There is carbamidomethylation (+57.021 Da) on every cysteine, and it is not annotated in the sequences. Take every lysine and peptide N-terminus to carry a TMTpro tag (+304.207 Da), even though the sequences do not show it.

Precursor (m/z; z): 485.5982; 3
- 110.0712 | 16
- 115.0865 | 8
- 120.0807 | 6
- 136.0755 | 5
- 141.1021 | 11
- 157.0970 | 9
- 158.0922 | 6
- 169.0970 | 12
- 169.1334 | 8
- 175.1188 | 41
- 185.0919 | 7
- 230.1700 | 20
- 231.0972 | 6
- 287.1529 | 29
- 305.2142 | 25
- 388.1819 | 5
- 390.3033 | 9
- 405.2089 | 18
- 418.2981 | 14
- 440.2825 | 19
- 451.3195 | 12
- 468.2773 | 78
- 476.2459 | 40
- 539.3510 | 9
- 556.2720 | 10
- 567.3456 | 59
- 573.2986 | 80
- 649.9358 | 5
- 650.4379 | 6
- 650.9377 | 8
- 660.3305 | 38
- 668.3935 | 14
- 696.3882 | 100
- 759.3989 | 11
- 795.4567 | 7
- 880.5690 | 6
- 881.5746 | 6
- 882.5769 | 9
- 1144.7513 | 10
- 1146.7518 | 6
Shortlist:
1. YVEVSPATER, probability 0.99
Mods: only the fixed ones; Elemental formula: C58[13C]7H104N14[15N]2O21; Mass error: -0.7 ppm; Matched intensity: 81%; Cleavages seen: 8 of 9; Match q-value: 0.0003; Source protein: RNA-binding protein 12 (RBM12, Q9NTZ6); Protein positions: 371-380; Taxon: Homo sapiens; Neutral mass: 1453.773 Da; Order not shown by the fragments: T8-E9
Peak identities:
imm Y	136.0755
int. PA-CO	141.1021
int. SP-CO	157.0970
y1-NH3	158.0922
int. PA	169.0970
y1	175.1188
int. SP	185.0919
int. TE	231.0972
y5^2+	287.1529
cleaved tag	305.2142
y3-NH3	388.1819
y3	405.2089
a1	440.2825
b1	468.2773
y4	476.2459
a2	539.3510
y5-NH3	556.2720
b2	567.3456
y5	573.2986
y6	660.3305
a3	668.3935
b3	696.3882
y7	759.3989
b4	795.4567

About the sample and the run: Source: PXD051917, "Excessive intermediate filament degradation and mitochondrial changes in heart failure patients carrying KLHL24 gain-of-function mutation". The biological material was derived from Homo sapiens. Proteins were digested with trypsin. Which instrument and fragmentation? Orbitrap Exploris 480 and HCD.